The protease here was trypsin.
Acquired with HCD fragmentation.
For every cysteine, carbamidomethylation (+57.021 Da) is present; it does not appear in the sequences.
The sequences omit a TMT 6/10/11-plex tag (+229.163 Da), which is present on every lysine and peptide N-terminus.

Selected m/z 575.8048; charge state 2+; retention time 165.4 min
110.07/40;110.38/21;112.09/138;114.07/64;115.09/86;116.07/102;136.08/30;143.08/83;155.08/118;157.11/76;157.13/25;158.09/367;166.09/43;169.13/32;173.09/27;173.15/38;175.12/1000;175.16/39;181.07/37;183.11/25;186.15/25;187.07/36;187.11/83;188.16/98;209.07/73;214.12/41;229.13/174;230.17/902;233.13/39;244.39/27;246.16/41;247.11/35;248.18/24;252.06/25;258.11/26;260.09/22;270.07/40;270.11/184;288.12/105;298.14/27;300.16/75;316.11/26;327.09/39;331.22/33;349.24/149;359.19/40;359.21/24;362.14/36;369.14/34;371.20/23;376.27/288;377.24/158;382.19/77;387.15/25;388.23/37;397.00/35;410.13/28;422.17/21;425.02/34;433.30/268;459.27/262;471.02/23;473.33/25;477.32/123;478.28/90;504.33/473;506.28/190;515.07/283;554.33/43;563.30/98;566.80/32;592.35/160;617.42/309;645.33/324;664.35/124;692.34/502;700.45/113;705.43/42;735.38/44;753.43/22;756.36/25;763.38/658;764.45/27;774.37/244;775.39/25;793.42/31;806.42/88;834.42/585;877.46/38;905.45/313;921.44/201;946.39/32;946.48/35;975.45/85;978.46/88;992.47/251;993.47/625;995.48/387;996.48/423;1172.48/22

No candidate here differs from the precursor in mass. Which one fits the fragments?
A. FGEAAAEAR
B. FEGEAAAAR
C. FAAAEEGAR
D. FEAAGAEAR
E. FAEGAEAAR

Selected: B, FEGEAAAAR. b and y ions that find a matching peak: 6 for A, 13 for B, 5 for C, 7 for D and 6 for E.

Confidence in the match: almost certain, 99%
Labelled peaks: 175.12 (y1), 230.17 (whole tag), 763.38 (b5), 834.42 (b6), 692.34 (b4), 158.09 (y1-NH3), 645.33 (y7), 905.45 (b7), 459.27 (y5), 774.37 (y8), 506.28 (b2), 229.13 (y2-NH3), 377.24 (b1), 349.24 (a1), 112.09 (R-NH3 immonium), 664.35 (a4), 563.30 (b3), 478.28 (a2), 806.42 (a6), 115.09 (int AA-CO), 143.08 (int AA), 157.11 (y1-H2O), 300.16 (y3-NH3), 735.38 (a5), 214.12 (int AAA), 246.16 (y2), 877.46 (a7), 388.23 (y4), 187.07 (int EG), 566.80 (parent-H2O++), 316.11 (int EGE), 258.11 (int GEA), 756.36 (y8-H2O), 387.15 (int EGEA), 371.20 (y4-NH3)